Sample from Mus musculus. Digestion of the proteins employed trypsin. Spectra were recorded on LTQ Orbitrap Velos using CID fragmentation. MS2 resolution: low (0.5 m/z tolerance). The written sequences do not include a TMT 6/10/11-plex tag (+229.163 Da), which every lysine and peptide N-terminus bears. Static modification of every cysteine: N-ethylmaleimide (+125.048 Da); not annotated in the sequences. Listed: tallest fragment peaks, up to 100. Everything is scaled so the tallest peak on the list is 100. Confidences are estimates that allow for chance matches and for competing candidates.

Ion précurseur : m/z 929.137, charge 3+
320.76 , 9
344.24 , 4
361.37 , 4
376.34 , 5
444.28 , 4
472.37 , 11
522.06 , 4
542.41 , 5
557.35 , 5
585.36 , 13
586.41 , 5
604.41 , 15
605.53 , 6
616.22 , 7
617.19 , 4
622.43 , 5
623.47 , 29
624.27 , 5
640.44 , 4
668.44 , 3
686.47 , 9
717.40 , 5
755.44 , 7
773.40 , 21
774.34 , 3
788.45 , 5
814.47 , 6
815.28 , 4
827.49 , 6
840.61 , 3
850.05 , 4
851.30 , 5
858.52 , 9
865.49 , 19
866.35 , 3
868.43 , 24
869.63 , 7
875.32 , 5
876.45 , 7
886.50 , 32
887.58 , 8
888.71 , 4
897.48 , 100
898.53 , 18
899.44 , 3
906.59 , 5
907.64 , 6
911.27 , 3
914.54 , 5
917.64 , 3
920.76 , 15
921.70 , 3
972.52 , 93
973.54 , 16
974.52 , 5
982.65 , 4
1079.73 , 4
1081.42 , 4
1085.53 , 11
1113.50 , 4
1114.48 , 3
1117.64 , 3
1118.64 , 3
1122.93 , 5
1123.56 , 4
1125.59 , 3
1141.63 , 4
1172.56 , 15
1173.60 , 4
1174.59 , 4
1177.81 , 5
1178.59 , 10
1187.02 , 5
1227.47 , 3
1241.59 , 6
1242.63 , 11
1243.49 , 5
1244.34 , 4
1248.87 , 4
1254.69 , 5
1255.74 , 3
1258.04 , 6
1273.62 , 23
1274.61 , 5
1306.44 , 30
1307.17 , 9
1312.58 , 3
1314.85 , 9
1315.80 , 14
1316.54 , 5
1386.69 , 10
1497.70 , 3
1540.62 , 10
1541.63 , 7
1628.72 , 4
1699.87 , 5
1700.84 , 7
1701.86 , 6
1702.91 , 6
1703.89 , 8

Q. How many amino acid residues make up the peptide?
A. 23 residues.

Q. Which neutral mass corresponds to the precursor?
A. Neutral mass = 3 × (m/z − 1.00728) = 2784.389 Da.

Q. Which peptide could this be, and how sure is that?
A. ALQSGQCAGAALDVFTEEPPRDR
How sure: confident, 99%
Runners-up: none close

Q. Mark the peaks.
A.
* 1306.44 = b22^2
* 623.47 = y10^2 or y5-NH3
* 1085.53 = a8
* 1540.62 = b13
* 686.47 = b5
* 320.76 = y5^2
* 1541.63 = b13+i
* 814.47 = b6
* 1241.59 = b10
* 622.43 = y5-H2O
* 542.41 = b3
* 1248.87 = b21^2
* 640.44 = y5
* 815.28 = b6+i
* 668.44 = b5-H2O
* 1312.58 = b11

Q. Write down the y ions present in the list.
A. y5.

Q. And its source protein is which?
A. D-3-phosphoglycerate dehydrogenase (Phgdh, Q61753), residues 248 to 270.

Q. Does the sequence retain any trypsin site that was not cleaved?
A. 1; cleavage was missed after R21.

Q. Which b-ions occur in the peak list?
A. b3, b5, b6, b10, b11, b13, b21 and b22.